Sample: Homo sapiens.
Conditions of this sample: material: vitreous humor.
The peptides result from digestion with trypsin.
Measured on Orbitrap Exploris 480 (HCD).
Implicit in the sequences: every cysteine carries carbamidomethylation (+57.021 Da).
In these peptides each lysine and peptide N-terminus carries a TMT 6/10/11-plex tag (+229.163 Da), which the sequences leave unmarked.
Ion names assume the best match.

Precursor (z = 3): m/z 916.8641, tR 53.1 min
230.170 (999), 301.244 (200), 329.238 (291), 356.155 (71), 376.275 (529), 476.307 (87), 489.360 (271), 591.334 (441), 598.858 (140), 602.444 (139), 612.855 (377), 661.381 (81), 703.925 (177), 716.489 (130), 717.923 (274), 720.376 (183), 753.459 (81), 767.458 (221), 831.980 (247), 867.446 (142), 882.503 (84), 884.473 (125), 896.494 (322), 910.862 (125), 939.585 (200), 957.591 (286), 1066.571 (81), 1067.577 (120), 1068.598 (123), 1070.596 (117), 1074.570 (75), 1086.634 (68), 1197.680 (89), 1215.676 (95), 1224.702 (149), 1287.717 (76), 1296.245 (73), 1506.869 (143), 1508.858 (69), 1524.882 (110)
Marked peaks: 230.170 whole tag, 301.244 a_1+, 329.238 b_1+, 356.155 int. P[Oxidation]QN, 376.275 y_1+, 476.307 b_2+, 489.360 y_2+, 591.334 b_3+, 602.444 y_3+, 612.855 b_6++, 661.381 b_7++, 716.489 y_4+, 717.923 b_8++, 720.376 b_4+, 767.458 b_9++, 831.980 b_10++, 867.446 b_5+, 896.494 b_11++, 910.862 prec-H2O+++, 957.591 y_6+, 1086.634 y_7+, 1215.676 y_8+, 1224.702 b_6+, 1506.869 y_11-H2O+, 1524.882 y_11+
ID: VFDEFKPLVEEP[Oxidation]QNLIK
Conf.: fair
Other possibilities: none